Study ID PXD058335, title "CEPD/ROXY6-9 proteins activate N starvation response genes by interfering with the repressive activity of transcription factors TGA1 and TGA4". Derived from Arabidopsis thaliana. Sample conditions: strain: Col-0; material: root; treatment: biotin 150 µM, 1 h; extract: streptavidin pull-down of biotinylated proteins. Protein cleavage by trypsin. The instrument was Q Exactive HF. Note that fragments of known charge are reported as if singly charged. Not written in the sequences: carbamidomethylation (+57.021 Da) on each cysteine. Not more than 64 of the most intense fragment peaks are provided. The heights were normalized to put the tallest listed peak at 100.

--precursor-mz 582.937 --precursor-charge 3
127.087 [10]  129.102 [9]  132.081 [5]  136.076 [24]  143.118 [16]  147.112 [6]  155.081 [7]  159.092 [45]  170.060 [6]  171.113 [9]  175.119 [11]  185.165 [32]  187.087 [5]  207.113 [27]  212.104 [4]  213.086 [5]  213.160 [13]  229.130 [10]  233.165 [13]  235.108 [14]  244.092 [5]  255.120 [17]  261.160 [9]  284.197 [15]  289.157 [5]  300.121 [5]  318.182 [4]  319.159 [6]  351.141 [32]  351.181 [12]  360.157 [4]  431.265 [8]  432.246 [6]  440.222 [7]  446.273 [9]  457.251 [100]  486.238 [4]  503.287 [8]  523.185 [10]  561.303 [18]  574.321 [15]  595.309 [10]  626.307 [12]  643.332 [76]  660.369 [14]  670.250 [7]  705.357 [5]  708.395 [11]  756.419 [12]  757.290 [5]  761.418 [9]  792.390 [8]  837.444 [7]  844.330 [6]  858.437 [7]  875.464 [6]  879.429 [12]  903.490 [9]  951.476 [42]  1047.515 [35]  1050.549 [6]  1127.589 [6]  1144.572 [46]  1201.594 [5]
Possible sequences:
1. AYSPDFM(diox)FIWPNAR 40%
Observed mass: 1745.789 Da
Annotation:
175.119 y1
457.251 y4
229.130 y4++
643.332 y5
756.419 y6
903.490 y7
235.108 b2
844.330 b7
440.222 y4-NH3
626.307 y5-NH3
207.113 a2
300.121 int SPD
360.157 int PDF
523.185 int PDFM(diox)
136.076 imm(Y)
159.092 imm(W)